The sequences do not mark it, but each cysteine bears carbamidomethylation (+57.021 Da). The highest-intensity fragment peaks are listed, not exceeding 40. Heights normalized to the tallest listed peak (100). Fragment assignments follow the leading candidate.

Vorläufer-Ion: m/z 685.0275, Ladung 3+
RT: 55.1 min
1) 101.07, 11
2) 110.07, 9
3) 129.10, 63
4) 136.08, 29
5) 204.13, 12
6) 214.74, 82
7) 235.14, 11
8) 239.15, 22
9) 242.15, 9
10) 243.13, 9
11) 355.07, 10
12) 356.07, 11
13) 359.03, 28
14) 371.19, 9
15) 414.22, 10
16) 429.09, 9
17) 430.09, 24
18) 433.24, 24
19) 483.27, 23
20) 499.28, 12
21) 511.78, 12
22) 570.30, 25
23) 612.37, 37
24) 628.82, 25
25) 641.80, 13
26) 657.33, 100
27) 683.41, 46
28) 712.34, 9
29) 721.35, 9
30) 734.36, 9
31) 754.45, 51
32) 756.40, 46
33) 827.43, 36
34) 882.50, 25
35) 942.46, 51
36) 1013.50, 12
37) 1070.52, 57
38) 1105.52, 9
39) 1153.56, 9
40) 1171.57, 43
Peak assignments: 101.07 (Imm-Q), 110.07 (Imm-H), 129.10 (y1-H2O), 204.13 (y2), 239.15 (b2-H2O), 242.15 (internal QI), 243.13 (internal IE), 371.19 (internal QIE), 414.22 (y9++), 433.24 (y5), 483.27 (b9-H2O++), 499.28 (b4), 511.78 (b10-H2O++), 570.30 (y6), 612.37 (b5), 641.80 (y14-NH3++), 657.33 (y7), 683.41 (b6), 712.34 (y16-H2O++), 721.35 (y16++), 754.45 (b7), 756.40 (y8), 827.43 (y9), 882.50 (b8), 942.46 (y10), 1013.50 (y11), 1070.52 (y12), 1153.56 (y13-H2O), 1171.57 (y13)
Best candidate: KQIEIAAQTGADAVSHGATGK - 99%
Modifications: none
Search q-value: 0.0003
Precursor neutral mass: 2052.061 Da
Order taken from the database: K1-E4, G17-T19, G20-K21

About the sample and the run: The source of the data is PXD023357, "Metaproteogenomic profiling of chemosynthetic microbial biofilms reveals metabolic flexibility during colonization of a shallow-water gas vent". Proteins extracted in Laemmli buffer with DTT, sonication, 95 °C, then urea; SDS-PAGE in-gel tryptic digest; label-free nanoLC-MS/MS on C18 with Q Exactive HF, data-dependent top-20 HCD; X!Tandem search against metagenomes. Conditions of this sample: organism: microbial mat metagenome (Epsilon- and Gammaproteobacteria); material: filamentous microbial biofilm; setting: shallow-water marine gas vent, about 3 m depth; extract: total protein, Laemmli buffer and urea, in-gel trypsin digest; method: label-free nanoLC-MS/MS, C18, Q Exactive HF, data-dependent acquisition. The digestion used trypsin.